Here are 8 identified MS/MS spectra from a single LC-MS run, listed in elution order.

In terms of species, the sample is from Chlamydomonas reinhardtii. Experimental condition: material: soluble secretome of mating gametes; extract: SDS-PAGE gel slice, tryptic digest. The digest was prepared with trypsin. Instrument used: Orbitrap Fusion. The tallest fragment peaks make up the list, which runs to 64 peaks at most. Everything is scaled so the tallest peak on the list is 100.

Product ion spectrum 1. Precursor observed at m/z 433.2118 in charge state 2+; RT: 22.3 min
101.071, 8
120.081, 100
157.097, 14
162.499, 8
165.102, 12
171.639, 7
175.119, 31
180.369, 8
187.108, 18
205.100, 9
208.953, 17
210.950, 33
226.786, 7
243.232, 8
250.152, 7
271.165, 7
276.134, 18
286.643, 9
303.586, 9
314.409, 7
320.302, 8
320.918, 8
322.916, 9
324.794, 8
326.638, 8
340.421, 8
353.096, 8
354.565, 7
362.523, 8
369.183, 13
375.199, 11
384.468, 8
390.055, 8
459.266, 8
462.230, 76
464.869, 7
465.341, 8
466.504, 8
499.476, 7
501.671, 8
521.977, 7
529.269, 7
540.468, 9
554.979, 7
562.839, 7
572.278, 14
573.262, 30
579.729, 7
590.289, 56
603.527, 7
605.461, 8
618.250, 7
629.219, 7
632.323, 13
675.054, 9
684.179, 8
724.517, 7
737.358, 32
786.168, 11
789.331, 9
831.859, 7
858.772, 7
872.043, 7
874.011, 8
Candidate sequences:
  GAFQSAER 99%
Interpreted peaks:
101.071, 8 "a2"
120.081, 100 "imm. F"
157.097, 14 "none"
162.499, 8 "none"
165.102, 12 "none"
171.639, 7 "none"
175.119, 31 "y1"
180.369, 8 "none"
187.108, 18 "none"
205.100, 9 "none"
208.953, 17 "none"
210.950, 33 "none"
226.786, 7 "none"
243.232, 8 "none"
250.152, 7 "none"
271.165, 7 "none"
276.134, 18 "b3"
286.643, 9 "y5-H2O 2+"
303.586, 9 "none"
314.409, 7 "none"
320.302, 8 "none"
320.918, 8 "none"
322.916, 9 "none"
324.794, 8 "none"
326.638, 8 "none"
340.421, 8 "none"
353.096, 8 "none"
354.565, 7 "none"
362.523, 8 "none"
369.183, 13 "y6 2+"
375.199, 11 "y3"
384.468, 8 "none"
390.055, 8 "none"
459.266, 8 "none"
462.230, 76 "y4"
464.869, 7 "none"
465.341, 8 "none"
466.504, 8 "none"
499.476, 7 "none"
501.671, 8 "none"
521.977, 7 "none"
529.269, 7 "none"
540.468, 9 "none"
554.979, 7 "none"
562.839, 7 "none"
572.278, 14 "y5-H2O"
573.262, 30 "y5-NH3"
579.729, 7 "none"
590.289, 56 "y5"
603.527, 7 "none"
605.461, 8 "none"
618.250, 7 "none"
629.219, 7 "none"
632.323, 13 "none"
675.054, 9 "none"
684.179, 8 "none"
724.517, 7 "none"
737.358, 32 "y6"
786.168, 11 "none"
789.331, 9 "none"
831.859, 7 "none"
858.772, 7 "none"
872.043, 7 "none"
874.011, 8 "none"

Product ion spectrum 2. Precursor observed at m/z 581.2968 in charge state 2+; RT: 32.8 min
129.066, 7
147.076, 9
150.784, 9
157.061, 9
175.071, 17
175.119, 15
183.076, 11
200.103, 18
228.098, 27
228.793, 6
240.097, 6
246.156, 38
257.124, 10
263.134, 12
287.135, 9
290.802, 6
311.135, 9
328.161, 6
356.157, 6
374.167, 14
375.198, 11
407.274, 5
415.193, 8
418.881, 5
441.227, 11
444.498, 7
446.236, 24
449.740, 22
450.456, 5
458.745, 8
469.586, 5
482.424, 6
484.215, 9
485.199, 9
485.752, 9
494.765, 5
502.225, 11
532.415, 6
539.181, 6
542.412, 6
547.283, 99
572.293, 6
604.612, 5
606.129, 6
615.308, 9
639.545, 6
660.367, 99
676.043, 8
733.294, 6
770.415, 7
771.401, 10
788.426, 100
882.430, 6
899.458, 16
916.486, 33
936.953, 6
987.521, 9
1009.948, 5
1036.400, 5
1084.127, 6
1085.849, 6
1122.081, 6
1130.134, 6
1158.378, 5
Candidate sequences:
  SSAQQITAEAR 99%
Interpreted peaks:
129.066, 7 "none"
147.076, 9 "a2"
150.784, 9 "none"
157.061, 9 "b2-H2O"
175.071, 17 "b2"
175.119, 15 "y1"
183.076, 11 "none"
200.103, 18 "internal-AQ"
228.098, 27 "b3-H2O"
228.793, 6 "none"
240.097, 6 "none"
246.156, 38 "y2"
257.124, 10 "internal-QQ"
263.134, 12 "none"
287.135, 9 "internal-SAQ"
290.802, 6 "none"
311.135, 9 "none"
328.161, 6 "internal-AQQ"
356.157, 6 "b4-H2O"
374.167, 14 "b4"
375.198, 11 "y3"
407.274, 5 "none"
415.193, 8 "internal-SAQQ"
418.881, 5 "none"
441.227, 11 "none"
444.498, 7 "none"
446.236, 24 "y4"
449.740, 22 "y8-H2O 2+"
450.456, 5 "none"
458.745, 8 "y8 2+"
469.586, 5 "none"
482.424, 6 "none"
484.215, 9 "b5-H2O"
485.199, 9 "b5-NH3"
485.752, 9 "y9-NH3 2+"
494.765, 5 "none"
502.225, 11 "b5"
532.415, 6 "none"
539.181, 6 "none"
542.412, 6 "none"
547.283, 99 "y5"
572.293, 6 "precursor-H2O 2+"
604.612, 5 "none"
606.129, 6 "none"
615.308, 9 "b6"
639.545, 6 "none"
660.367, 99 "y6"
676.043, 8 "none"
733.294, 6 "none"
770.415, 7 "y7-H2O"
771.401, 10 "y7-NH3"
788.426, 100 "y7"
882.430, 6 "none"
899.458, 16 "y8-NH3"
916.486, 33 "y8"
936.953, 6 "none"
987.521, 9 "y9"
1009.948, 5 "none"
1036.400, 5 "none"
1084.127, 6 "none"
1085.849, 6 "none"
1122.081, 6 "none"
1130.134, 6 "none"
1158.378, 5 "none"

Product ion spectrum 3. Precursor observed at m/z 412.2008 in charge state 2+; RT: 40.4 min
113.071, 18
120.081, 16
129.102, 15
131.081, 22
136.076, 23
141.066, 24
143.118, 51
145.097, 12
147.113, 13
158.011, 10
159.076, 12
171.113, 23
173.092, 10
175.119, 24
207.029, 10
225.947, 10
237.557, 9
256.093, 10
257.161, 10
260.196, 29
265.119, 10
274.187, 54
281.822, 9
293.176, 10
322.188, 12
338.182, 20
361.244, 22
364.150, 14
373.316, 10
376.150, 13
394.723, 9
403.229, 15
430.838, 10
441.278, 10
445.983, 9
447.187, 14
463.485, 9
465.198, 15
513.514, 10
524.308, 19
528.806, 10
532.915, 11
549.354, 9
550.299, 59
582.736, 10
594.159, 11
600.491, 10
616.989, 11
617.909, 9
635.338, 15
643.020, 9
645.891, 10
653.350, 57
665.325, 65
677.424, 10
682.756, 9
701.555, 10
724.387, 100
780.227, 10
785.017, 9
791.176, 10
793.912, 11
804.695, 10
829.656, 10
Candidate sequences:
  GTDFEVR 99%
Interpreted peaks:
113.071, 18 "none"
120.081, 16 "imm. F"
129.102, 15 "none"
131.081, 22 "a2"
136.076, 23 "none"
141.066, 24 "b2-H2O"
143.118, 51 "none"
145.097, 12 "none"
147.113, 13 "none"
158.011, 10 "none"
159.076, 12 "b2"
171.113, 23 "none"
173.092, 10 "none"
175.119, 24 "y1"
207.029, 10 "none"
225.947, 10 "none"
237.557, 9 "none"
256.093, 10 "b3-H2O"
257.161, 10 "y2-NH3"
260.196, 29 "none"
265.119, 10 "none"
274.187, 54 "y2"
281.822, 9 "none"
293.176, 10 "none"
322.188, 12 "none"
338.182, 20 "none"
361.244, 22 "none"
364.150, 14 "internal-TDF"
373.316, 10 "none"
376.150, 13 "none"
394.723, 9 "none"
403.229, 15 "y3"
430.838, 10 "none"
441.278, 10 "none"
445.983, 9 "none"
447.187, 14 "none"
463.485, 9 "none"
465.198, 15 "none"
513.514, 10 "none"
524.308, 19 "none"
528.806, 10 "none"
532.915, 11 "none"
549.354, 9 "none"
550.299, 59 "y4"
582.736, 10 "none"
594.159, 11 "none"
600.491, 10 "none"
616.989, 11 "none"
617.909, 9 "none"
635.338, 15 "none"
643.020, 9 "none"
645.891, 10 "none"
653.350, 57 "none"
665.325, 65 "y5"
677.424, 10 "none"
682.756, 9 "none"
701.555, 10 "none"
724.387, 100 "none"
780.227, 10 "none"
785.017, 9 "none"
791.176, 10 "none"
793.912, 11 "none"
804.695, 10 "none"
829.656, 10 "none"

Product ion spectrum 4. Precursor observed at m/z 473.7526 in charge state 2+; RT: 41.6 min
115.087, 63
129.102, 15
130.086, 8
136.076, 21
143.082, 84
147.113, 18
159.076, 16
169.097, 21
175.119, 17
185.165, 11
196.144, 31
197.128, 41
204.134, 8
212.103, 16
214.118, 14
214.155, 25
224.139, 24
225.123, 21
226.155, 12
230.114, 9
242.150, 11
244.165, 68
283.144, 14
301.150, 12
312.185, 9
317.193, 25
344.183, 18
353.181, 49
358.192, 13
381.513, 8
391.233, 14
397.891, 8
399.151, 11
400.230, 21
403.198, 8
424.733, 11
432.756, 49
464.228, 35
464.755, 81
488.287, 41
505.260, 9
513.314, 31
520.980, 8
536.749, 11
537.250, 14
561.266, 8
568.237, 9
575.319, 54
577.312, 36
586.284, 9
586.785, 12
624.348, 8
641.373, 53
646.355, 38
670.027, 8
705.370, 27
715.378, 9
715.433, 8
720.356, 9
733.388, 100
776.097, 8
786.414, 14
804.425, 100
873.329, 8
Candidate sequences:
  AAASASPFPK 99%
Interpreted peaks:
115.087, 63 "a2"
129.102, 15 "y1-H2O"
130.086, 8 "y1-NH3"
136.076, 21 "none"
143.082, 84 "b2"
147.113, 18 "y1"
159.076, 16 "internal-AS"
169.097, 21 "none"
175.119, 17 "none"
185.165, 11 "none"
196.144, 31 "none"
197.128, 41 "none"
204.134, 8 "none"
212.103, 16 "internal-AAS-H2O"
214.118, 14 "b3"
214.155, 25 "none"
224.139, 24 "none"
225.123, 21 "none"
226.155, 12 "y2-H2O"
230.114, 9 "internal-AAS"
242.150, 11 "none"
244.165, 68 "y2"
283.144, 14 "b4-H2O"
301.150, 12 "b4"
312.185, 9 "none"
317.193, 25 "none"
344.183, 18 "none"
353.181, 49 "none"
358.192, 13 "y7-H2O 2+"
381.513, 8 "none"
391.233, 14 "y3"
397.891, 8 "none"
399.151, 11 "none"
400.230, 21 "none"
403.198, 8 "internal-ASPF"
424.733, 11 "none"
432.756, 49 "none"
464.228, 35 "none"
464.755, 81 "none"
488.287, 41 "y4"
505.260, 9 "none"
513.314, 31 "none"
520.980, 8 "none"
536.749, 11 "none"
537.250, 14 "none"
561.266, 8 "none"
568.237, 9 "none"
575.319, 54 "y5"
577.312, 36 "none"
586.284, 9 "none"
586.785, 12 "none"
624.348, 8 "none"
641.373, 53 "none"
646.355, 38 "y6"
670.027, 8 "none"
705.370, 27 "none"
715.378, 9 "y7-H2O"
715.433, 8 "none"
720.356, 9 "none"
733.388, 100 "y7"
776.097, 8 "none"
786.414, 14 "y8-H2O"
804.425, 100 "y8"
873.329, 8 "none"

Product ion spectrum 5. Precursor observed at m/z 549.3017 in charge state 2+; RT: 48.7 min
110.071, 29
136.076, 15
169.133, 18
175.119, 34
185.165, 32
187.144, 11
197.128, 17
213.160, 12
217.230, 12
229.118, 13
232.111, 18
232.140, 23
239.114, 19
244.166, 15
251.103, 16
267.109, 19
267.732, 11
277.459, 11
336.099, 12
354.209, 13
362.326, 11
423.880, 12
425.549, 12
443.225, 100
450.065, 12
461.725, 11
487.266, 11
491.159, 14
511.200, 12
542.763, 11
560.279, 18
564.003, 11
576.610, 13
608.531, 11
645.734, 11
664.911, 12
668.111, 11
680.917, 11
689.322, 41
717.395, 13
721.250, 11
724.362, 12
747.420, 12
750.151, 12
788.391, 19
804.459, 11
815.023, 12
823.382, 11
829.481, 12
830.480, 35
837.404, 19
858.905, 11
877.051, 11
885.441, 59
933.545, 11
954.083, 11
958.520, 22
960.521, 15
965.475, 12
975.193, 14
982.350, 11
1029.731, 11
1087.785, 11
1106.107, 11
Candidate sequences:
  VIPVENVDGR 99%
Interpreted peaks:
110.071, 29 "none"
136.076, 15 "none"
169.133, 18 "none"
175.119, 34 "y1"
185.165, 32 "a2"
187.144, 11 "none"
197.128, 17 "none"
213.160, 12 "b2"
217.230, 12 "none"
229.118, 13 "none"
232.111, 18 "none"
232.140, 23 "y2"
239.114, 19 "none"
244.166, 15 "none"
251.103, 16 "none"
267.109, 19 "none"
267.732, 11 "none"
277.459, 11 "none"
336.099, 12 "none"
354.209, 13 "none"
362.326, 11 "none"
423.880, 12 "none"
425.549, 12 "none"
443.225, 100 "y8 2+"
450.065, 12 "none"
461.725, 11 "none"
487.266, 11 "none"
491.159, 14 "none"
511.200, 12 "none"
542.763, 11 "none"
560.279, 18 "y5"
564.003, 11 "none"
576.610, 13 "none"
608.531, 11 "none"
645.734, 11 "none"
664.911, 12 "none"
668.111, 11 "none"
680.917, 11 "none"
689.322, 41 "y6"
717.395, 13 "none"
721.250, 11 "none"
724.362, 12 "none"
747.420, 12 "none"
750.151, 12 "none"
788.391, 19 "y7"
804.459, 11 "none"
815.023, 12 "none"
823.382, 11 "none"
829.481, 12 "none"
830.480, 35 "none"
837.404, 19 "none"
858.905, 11 "none"
877.051, 11 "none"
885.441, 59 "y8"
933.545, 11 "none"
954.083, 11 "none"
958.520, 22 "none"
960.521, 15 "none"
965.475, 12 "none"
975.193, 14 "none"
982.350, 11 "none"
1029.731, 11 "none"
1087.785, 11 "none"
1106.107, 11 "none"

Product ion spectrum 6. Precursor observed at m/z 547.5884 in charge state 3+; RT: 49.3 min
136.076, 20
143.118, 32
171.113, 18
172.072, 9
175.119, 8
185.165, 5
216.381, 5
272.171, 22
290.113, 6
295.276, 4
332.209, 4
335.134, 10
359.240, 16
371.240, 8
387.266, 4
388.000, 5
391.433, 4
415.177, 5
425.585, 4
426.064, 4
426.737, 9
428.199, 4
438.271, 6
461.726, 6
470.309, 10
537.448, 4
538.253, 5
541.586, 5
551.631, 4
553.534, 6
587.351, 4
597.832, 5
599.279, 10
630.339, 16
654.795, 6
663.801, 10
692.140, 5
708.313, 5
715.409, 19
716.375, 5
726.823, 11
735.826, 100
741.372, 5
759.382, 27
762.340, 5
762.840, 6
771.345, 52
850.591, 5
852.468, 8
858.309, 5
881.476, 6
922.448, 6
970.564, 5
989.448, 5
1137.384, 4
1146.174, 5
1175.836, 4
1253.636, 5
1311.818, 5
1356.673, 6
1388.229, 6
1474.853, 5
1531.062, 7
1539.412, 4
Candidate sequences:
  VAGSEDDDHGALDIAR 99%
Interpreted peaks:
136.076, 20 "none"
143.118, 32 "a2"
171.113, 18 "b2"
172.072, 9 "none"
175.119, 8 "y1"
185.165, 5 "none"
216.381, 5 "none"
272.171, 22 "none"
290.113, 6 "none"
295.276, 4 "none"
332.209, 4 "none"
335.134, 10 "none"
359.240, 16 "y3"
371.240, 8 "none"
387.266, 4 "none"
388.000, 5 "none"
391.433, 4 "none"
415.177, 5 "none"
425.585, 4 "none"
426.064, 4 "none"
426.737, 9 "y8 2+"
428.199, 4 "none"
438.271, 6 "none"
461.726, 6 "none"
470.309, 10 "none"
537.448, 4 "none"
538.253, 5 "none"
541.586, 5 "precursor-H2O 3+"
551.631, 4 "none"
553.534, 6 "none"
587.351, 4 "y5"
597.832, 5 "none"
599.279, 10 "y11 2+"
630.339, 16 "none"
654.795, 6 "y12-H2O 2+"
663.801, 10 "y12 2+"
692.140, 5 "none"
708.313, 5 "none"
715.409, 19 "y7"
716.375, 5 "none"
726.823, 11 "y14-H2O 2+"
735.826, 100 "y14 2+"
741.372, 5 "none"
759.382, 27 "none"
762.340, 5 "y15-H2O 2+"
762.840, 6 "y15-H2O 2+ M+1"
771.345, 52 "y15 2+"
850.591, 5 "none"
852.468, 8 "y8"
858.309, 5 "none"
881.476, 6 "none"
922.448, 6 "none"
970.564, 5 "none"
989.448, 5 "none"
1137.384, 4 "none"
1146.174, 5 "none"
1175.836, 4 "none"
1253.636, 5 "none"
1311.818, 5 "none"
1356.673, 6 "none"
1388.229, 6 "none"
1474.853, 5 "none"
1531.062, 7 "none"
1539.412, 4 "none"

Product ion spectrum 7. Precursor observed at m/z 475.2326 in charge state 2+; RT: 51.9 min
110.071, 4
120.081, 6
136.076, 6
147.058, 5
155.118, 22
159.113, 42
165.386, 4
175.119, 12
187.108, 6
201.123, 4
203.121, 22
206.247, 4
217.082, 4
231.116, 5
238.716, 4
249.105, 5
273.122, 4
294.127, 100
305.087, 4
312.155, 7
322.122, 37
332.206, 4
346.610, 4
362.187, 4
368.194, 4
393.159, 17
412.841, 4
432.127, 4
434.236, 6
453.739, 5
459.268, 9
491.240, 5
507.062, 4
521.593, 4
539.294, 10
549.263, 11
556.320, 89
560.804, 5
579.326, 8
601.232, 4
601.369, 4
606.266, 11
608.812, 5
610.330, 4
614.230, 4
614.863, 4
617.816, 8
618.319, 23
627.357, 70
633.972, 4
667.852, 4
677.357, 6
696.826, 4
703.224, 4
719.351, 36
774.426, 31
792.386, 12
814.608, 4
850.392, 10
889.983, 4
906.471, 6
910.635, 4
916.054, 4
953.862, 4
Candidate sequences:
  VMLDNMAR 90%
Interpreted peaks:
110.071, 4 "none"
120.081, 6 "none"
136.076, 6 "none"
147.058, 5 "none"
155.118, 22 "none"
159.113, 42 "none"
165.386, 4 "none"
175.119, 12 "y1"
187.108, 6 "none"
201.123, 4 "none"
203.121, 22 "a2"
206.247, 4 "none"
217.082, 4 "none"
231.116, 5 "b2"
238.716, 4 "none"
249.105, 5 "none"
273.122, 4 "none"
294.127, 100 "none"
305.087, 4 "none"
312.155, 7 "none"
322.122, 37 "none"
332.206, 4 "none"
346.610, 4 "none"
362.187, 4 "none"
368.194, 4 "none"
393.159, 17 "none"
412.841, 4 "none"
432.127, 4 "none"
434.236, 6 "none"
453.739, 5 "none"
459.268, 9 "none"
491.240, 5 "y4"
507.062, 4 "none"
521.593, 4 "none"
539.294, 10 "none"
549.263, 11 "none"
556.320, 89 "none"
560.804, 5 "none"
579.326, 8 "none"
601.232, 4 "none"
601.369, 4 "none"
606.266, 11 "y5"
608.812, 5 "none"
610.330, 4 "none"
614.230, 4 "none"
614.863, 4 "none"
617.816, 8 "none"
618.319, 23 "none"
627.357, 70 "none"
633.972, 4 "none"
667.852, 4 "none"
677.357, 6 "none"
696.826, 4 "none"
703.224, 4 "none"
719.351, 36 "y6"
774.426, 31 "none"
792.386, 12 "none"
814.608, 4 "none"
850.392, 10 "y7"
889.983, 4 "none"
906.471, 6 "none"
910.635, 4 "none"
916.054, 4 "none"
953.862, 4 "none"

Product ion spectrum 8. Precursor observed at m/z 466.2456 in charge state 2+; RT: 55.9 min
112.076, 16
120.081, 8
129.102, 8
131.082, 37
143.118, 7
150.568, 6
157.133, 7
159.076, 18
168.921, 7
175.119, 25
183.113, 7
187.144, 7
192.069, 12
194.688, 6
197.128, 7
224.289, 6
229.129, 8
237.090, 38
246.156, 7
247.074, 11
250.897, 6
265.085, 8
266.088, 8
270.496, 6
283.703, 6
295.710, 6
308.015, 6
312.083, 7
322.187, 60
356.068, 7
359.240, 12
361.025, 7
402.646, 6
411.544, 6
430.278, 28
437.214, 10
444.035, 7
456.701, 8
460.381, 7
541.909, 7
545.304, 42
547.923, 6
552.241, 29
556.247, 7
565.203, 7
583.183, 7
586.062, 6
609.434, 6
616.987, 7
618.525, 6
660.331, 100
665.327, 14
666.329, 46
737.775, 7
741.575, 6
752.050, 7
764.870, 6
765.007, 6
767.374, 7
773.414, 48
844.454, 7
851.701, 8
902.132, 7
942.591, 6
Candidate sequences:
  SALDDALAR 99%
Interpreted peaks:
112.076, 16 "none"
120.081, 8 "none"
129.102, 8 "none"
131.082, 37 "a2"
143.118, 7 "none"
150.568, 6 "none"
157.133, 7 "none"
159.076, 18 "b2"
168.921, 7 "none"
175.119, 25 "y1"
183.113, 7 "none"
187.144, 7 "none"
192.069, 12 "none"
194.688, 6 "none"
197.128, 7 "none"
224.289, 6 "none"
229.129, 8 "y2-NH3"
237.090, 38 "none"
246.156, 7 "y2"
247.074, 11 "none"
250.897, 6 "none"
265.085, 8 "none"
266.088, 8 "none"
270.496, 6 "none"
283.703, 6 "none"
295.710, 6 "none"
308.015, 6 "none"
312.083, 7 "none"
322.187, 60 "none"
356.068, 7 "none"
359.240, 12 "y3"
361.025, 7 "none"
402.646, 6 "none"
411.544, 6 "none"
430.278, 28 "y4"
437.214, 10 "none"
444.035, 7 "none"
456.701, 8 "none"
460.381, 7 "none"
541.909, 7 "none"
545.304, 42 "y5"
547.923, 6 "none"
552.241, 29 "none"
556.247, 7 "none"
565.203, 7 "none"
583.183, 7 "none"
586.062, 6 "none"
609.434, 6 "none"
616.987, 7 "none"
618.525, 6 "none"
660.331, 100 "y6"
665.327, 14 "none"
666.329, 46 "none"
737.775, 7 "none"
741.575, 6 "none"
752.050, 7 "none"
764.870, 6 "none"
765.007, 6 "none"
767.374, 7 "none"
773.414, 48 "y7"
844.454, 7 "y8"
851.701, 8 "none"
902.132, 7 "none"
942.591, 6 "none"